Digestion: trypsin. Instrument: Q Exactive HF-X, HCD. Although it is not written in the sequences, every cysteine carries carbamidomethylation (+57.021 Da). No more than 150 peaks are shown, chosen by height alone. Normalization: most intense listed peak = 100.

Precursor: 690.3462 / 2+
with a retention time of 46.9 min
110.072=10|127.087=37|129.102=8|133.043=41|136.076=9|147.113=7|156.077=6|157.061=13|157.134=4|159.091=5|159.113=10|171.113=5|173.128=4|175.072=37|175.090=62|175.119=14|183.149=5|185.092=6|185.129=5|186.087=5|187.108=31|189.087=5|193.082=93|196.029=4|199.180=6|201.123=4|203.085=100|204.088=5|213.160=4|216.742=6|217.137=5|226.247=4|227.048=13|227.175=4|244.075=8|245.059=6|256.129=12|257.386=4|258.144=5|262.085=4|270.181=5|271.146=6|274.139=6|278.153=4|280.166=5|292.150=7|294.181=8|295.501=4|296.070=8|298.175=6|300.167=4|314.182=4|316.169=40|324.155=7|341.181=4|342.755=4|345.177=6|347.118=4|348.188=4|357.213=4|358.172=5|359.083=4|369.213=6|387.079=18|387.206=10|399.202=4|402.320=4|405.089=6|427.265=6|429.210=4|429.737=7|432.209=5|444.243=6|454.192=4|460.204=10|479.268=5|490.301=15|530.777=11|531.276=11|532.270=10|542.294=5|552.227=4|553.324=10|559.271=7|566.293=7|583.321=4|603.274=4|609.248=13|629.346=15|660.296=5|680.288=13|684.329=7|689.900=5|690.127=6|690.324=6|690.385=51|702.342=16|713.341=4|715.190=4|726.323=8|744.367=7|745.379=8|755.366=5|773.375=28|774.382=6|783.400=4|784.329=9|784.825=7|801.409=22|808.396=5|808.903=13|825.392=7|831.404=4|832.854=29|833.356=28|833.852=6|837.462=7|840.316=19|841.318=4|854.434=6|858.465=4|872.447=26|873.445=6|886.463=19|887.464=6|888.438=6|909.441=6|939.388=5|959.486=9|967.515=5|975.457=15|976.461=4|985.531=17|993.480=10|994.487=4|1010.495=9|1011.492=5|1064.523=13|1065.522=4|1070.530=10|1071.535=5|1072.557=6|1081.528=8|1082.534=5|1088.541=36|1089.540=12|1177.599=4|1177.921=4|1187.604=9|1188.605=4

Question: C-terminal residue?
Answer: S, serine.

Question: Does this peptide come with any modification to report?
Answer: Yes. Modification(s): a diglycine remnant of ubiquitin on K5.

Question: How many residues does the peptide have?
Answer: Residue count: 13.

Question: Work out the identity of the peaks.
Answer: 193.082 -> y2 +SS, 292.150 -> y3 +V, 993.480 -> y9, 1064.523 -> y10 +A, 1177.599 -> y11 +I, 203.085 -> b2 +AM, 316.169 -> b3 +I, 387.206 -> b4 +A, 629.346 -> b5 +K[GG], 744.367 -> b6 +D, 831.404 -> b7 +S, 975.457 -> b9 +SG, 1088.541 -> b10 +L, 1187.604 -> b11 +V, 175.072 -> y2-H2O, 274.139 -> y3-H2O, 444.243 -> y5-H2O, 531.276 -> y6-H2O, 1070.530 -> b10-H2O, 175.090 -> a2, 258.144 -> SGL internal, 270.181 -> GLV internal, 345.177 -> SSGL internal, 347.118 -> DSSG internal, 357.213 -> SGLV internal, 427.265 -> IAK[GG] internal, 429.210 -> AK[GG]D internal, 542.294 -> IAK[GG]D internal, 204.088 -> b2 isotope, 976.461 -> b9 isotope, 994.487 -> y9 isotope, 1065.522 -> y10 isotope, 1071.535 -> b10-H2O isotope, 1089.540 -> b10 isotope, 1188.605 -> b11 isotope

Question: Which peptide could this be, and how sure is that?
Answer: AMIAK[GG]DSSGLVSS (firm)

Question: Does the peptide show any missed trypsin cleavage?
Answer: Zero.

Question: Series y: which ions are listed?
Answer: y2, y3, y9, y10 and y11.